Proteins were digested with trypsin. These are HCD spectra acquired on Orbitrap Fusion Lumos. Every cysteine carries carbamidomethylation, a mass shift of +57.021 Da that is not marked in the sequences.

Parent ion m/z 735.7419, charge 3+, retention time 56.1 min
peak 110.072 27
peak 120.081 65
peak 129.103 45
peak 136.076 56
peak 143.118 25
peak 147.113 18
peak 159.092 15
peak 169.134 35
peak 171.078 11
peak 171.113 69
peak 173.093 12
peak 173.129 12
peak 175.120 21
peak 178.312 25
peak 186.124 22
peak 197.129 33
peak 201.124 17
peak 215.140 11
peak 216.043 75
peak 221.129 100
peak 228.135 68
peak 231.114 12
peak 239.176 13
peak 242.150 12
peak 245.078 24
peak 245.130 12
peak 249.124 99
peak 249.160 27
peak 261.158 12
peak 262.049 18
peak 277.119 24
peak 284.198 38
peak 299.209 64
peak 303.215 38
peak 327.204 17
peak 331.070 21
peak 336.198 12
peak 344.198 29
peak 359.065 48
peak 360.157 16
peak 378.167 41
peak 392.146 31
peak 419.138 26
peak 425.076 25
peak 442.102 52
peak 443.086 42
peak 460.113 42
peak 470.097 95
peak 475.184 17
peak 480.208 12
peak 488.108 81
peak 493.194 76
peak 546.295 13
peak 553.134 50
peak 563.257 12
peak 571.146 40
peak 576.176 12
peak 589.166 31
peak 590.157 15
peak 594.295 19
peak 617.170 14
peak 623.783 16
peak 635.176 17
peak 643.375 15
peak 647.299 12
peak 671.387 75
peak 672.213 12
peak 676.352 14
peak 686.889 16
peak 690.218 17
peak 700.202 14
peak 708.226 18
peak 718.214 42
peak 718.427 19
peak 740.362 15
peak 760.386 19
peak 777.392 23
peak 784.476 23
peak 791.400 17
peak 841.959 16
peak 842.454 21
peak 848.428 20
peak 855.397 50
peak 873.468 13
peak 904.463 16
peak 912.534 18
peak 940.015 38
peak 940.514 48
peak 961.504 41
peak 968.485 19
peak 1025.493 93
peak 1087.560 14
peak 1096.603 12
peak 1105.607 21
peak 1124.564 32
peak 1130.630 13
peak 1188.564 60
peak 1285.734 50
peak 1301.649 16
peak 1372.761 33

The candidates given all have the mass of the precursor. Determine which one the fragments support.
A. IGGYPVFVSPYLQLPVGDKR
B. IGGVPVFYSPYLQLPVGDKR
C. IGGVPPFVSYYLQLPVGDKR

B, sequence IGGVPVFYSPYLQLPVGDKR. The b and y ion matches total 12 for A, 15 for B and 10 for C.

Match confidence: 99%
Fragment assignments:
* 175.120 = y1
* 303.215 = y2
* 671.387 = y6
* 336.198 = y6^2+
* 784.476 = y7
* 912.534 = y8
* 1285.734 = y11
* 643.375 = y11^2+
* 1372.761 = y12
* 686.889 = y12^2+
* 841.959 = y14^2+
* 940.015 = y16^2+
* 171.113 = b2
* 228.135 = b3
* 327.204 = b4
* 143.118 = a2
* 299.209 = a4
* 344.198 = int. PVF
* 594.295 = int. PVFYS
* 120.081 = immonium F
* 136.076 = immonium Y
* 842.454 = y14^2+ isotope
* 940.514 = y16^2+ isotope